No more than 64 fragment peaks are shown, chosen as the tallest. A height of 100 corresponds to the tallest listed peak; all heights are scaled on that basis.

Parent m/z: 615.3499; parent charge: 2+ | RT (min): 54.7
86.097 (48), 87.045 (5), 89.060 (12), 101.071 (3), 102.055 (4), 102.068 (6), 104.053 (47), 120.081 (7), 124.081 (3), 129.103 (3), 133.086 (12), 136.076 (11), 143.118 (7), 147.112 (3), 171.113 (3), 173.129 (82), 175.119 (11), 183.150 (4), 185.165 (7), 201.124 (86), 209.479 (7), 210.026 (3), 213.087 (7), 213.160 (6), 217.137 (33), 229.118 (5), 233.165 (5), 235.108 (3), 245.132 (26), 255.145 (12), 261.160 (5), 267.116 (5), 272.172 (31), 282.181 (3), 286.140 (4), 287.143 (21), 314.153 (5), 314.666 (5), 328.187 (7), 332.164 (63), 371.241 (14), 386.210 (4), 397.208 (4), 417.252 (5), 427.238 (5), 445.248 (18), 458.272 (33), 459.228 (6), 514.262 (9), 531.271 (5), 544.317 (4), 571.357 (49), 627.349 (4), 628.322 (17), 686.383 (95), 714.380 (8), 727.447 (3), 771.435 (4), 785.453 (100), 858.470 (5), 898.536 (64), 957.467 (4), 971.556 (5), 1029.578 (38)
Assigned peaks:
- y1+, 175.12
- y2+, 272.17
- y3+, 371.24
- y4+, 458.27
- y5+, 571.36
- y6+, 686.38
- y7+, 785.45
- y8+, 898.54
- y9+, 1029.58
- b2+, 201.12
- b3+, 332.16
- b4+, 445.25
- b5+, 544.32
- y2-NH3+, 255.15
- b3-H2O+, 314.15
- b4-H2O+, 427.24
- a2+, 173.13
- a4+, 417.25
- LV-CO internal, 185.17
- LV internal, 213.16
- LM-CO internal, 217.14
- DI internal, 229.12
- LM internal, 245.13
- LVD internal, 328.19
- MLVD internal, 459.23
- imm L/I, 86.10
- imm M, 104.05
First choice: SLMLVDISVPR
Confidence: 0.99
Elemental formula: C54H96N14O16S | Mass error: +0.2 ppm | Matched intensity: 80% | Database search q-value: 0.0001 | Protein match: Glutamyl-tRNA reductase (hemA, P28463) | Species: Synechocystis sp. | Measured neutral mass: 1228.685 Da

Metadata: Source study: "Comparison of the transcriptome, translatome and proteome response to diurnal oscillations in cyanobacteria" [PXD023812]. Organism of origin: Synechocystis sp. PCC 6803 substr. GT-I. Recorded for this sample: strain: PCC 6803 substrain GT-I; material: cells; medium: BG-11; setting: turbidostat photobioreactor, artificial day-night light regime, 7% CO2. Enzyme used for proteolysis: trypsin. Precursors were fragmented using HCD; instrument: Q Exactive HF.